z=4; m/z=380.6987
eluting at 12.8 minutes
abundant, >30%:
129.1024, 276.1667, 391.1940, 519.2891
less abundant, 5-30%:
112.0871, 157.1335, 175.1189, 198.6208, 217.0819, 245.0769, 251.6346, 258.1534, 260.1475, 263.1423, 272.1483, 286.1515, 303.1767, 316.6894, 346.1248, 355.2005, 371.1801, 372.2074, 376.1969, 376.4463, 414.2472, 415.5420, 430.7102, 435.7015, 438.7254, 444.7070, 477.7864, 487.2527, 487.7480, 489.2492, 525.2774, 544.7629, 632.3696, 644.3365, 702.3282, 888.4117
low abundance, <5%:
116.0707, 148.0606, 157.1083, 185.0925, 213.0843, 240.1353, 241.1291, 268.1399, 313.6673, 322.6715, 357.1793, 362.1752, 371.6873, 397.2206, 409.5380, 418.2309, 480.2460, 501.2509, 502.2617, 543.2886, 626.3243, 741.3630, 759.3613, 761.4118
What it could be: {"REKQ(deam)TDEIKDTR": 0.99}
Mods: deamidation on Q4
Error: +1.2 ppm
Matched intensity: 76%
Precursor neutral mass: 1518.766 Da
Ion assignments: 112.0871 is immonium R-NH3; 157.1083 is y1-H2O; 175.1189 is y1; 198.6208 is b3-H2O++; 217.0819 is int. TD; 245.0769 is int. DE; 251.6346 is y4-NH3++; 258.1534 is a2; 260.1475 is y4++; 263.1423 is b4-H2O++; 268.1399 is b2-H2O; 272.1483 is b4++; 276.1667 is y2; 286.1515 is b2; 313.6673 is b5-H2O++; 316.6894 is y5++; 322.6715 is b5++; 346.1248 is int. Q(deam)TD; 371.1801 is b6-H2O++; 372.2074 is y6-H2O++; 376.1969 is precursor-H2O++++; 376.4463 is precursor-H2O++++ isotope; 391.1940 is y3; 397.2206 is b3-NH3; 414.2472 is b3; 415.5420 is b10+++; 435.7015 is b7-H2O++; 438.7254 is y7++; 444.7070 is b7++; 480.2460 is y8-H2O++; 489.2492 is y8++; 501.2509 is b8++; 502.2617 is y4-NH3; 519.2891 is y4; 525.2774 is b4-H2O; 543.2886 is b4; 544.7629 is y9-H2O++; 626.3243 is b5-H2O; 632.3696 is y5; 644.3365 is b5; 759.3613 is b6; 761.4118 is y6; 888.4117 is b7

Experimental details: The sample was taken from Homo sapiens. Breast milk peptide extracts analysed by HPLC-high resolution MS/MS on a Q Exactive instrument; peptides matched to bovine milk proteins. The sample: material: breast milk. Fragmentation mode: HCD.